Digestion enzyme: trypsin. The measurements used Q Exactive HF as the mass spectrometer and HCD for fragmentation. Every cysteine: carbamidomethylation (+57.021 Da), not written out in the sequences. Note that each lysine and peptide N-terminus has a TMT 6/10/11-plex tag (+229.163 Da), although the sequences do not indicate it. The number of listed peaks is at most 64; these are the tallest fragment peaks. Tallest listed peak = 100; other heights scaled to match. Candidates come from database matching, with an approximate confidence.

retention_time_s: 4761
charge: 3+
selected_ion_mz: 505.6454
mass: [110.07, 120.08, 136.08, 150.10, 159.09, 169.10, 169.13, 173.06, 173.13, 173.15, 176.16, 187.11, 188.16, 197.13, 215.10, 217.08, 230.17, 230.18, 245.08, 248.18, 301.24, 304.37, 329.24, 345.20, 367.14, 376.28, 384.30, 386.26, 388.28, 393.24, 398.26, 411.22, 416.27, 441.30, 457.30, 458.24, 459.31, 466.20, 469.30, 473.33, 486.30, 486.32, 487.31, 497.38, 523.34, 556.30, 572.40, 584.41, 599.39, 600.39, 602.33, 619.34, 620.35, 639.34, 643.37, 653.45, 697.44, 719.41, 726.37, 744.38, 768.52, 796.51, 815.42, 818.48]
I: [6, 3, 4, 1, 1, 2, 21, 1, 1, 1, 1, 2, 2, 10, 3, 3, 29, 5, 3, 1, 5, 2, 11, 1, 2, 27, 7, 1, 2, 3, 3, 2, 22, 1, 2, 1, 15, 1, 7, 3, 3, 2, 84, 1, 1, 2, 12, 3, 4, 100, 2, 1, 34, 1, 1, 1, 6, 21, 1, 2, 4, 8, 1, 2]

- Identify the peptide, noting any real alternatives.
  VSALPVVDEK - 99%

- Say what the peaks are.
    169.13 int(PV-CO)
  187.11 int(VD-CO)
  197.13 int(PV)
  215.10 int(VD)
  217.08 int(DE-CO)
  230.17 intact tag
  245.08 int(DE)
  301.24 a1
  329.24 b1
  376.28 y1
  388.28 a2
  398.26 b2-H2O
  411.22 int(PVVD)
  416.27 b2
  459.31 a3
  469.30 b3-H2O
  487.31 b3
  572.40 a4
  600.39 b4
  602.33 y3-H2O
  620.35 y3
  697.44 b5
  719.41 y4
  768.52 a6
  796.51 b6
  818.48 y5

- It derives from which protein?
  5'-AMP-activated protein kinase subunit gamma-1 (PRKAG1, P54619), residues 225 to 234.